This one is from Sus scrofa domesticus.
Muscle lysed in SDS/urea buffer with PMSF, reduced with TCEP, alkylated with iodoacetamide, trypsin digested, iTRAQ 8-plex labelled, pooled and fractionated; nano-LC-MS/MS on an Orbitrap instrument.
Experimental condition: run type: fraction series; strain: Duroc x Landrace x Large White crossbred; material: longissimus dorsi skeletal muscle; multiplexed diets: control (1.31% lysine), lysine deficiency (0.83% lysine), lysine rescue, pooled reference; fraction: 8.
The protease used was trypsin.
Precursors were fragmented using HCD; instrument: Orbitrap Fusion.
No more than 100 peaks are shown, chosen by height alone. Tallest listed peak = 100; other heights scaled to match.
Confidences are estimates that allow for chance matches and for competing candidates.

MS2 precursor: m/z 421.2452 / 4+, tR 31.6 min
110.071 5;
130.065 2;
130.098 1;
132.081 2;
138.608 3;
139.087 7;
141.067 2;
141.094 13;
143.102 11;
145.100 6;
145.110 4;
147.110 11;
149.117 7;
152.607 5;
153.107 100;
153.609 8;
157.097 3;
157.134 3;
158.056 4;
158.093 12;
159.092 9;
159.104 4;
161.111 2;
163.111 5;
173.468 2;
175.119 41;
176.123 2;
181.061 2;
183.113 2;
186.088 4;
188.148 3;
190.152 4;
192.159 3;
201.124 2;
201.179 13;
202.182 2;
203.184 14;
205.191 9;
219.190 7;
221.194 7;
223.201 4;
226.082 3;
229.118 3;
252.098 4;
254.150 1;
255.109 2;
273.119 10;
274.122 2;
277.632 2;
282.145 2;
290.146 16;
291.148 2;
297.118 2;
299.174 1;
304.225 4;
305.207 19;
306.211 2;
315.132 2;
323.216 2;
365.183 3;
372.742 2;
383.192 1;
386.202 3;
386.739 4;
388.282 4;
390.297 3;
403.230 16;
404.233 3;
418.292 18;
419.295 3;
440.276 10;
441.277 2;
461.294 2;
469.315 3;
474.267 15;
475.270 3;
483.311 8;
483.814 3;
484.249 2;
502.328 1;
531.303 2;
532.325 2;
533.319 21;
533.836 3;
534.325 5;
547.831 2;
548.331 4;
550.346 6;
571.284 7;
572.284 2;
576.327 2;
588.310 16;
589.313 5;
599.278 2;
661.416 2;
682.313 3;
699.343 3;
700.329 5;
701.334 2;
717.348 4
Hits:
1) [iTRAQ8plex]-LDK[iTRAQ8plex]ENALDR, 60%
2) [iTRAQ8plex]-LDK[iTRAQ8plex]ENAIDR, 40%
What each peak is (top candidate): 175.119 y1 +R | 290.146 y2 +D | 403.230 y3 +L | 474.267 y4 +A | 588.310 y5 +N | 717.348 y6 +E | 418.292 b1 +[iTRAQ8plex]-L | 533.319 b2 +D | 483.311 b3²⁺ +K[iTRAQ8plex] | 547.831 b4²⁺ +E | 158.093 y1-NH3 | 273.119 y2-NH3 | 386.202 y3-NH3 | 571.284 y5-NH3 | 699.343 y6-H2O | 700.329 y6-NH3 | 390.297 a1 | 176.123 y1 13C | 274.122 y2-NH3 13C | 291.148 y2 13C | 404.233 y3 13C | 419.295 b1 13C | 475.270 y4 13C | 483.814 b3²⁺ 13C | 534.325 b2 13C | 572.284 y5-NH3 13C | 589.313 y5 13C | 701.334 y6-NH3 13C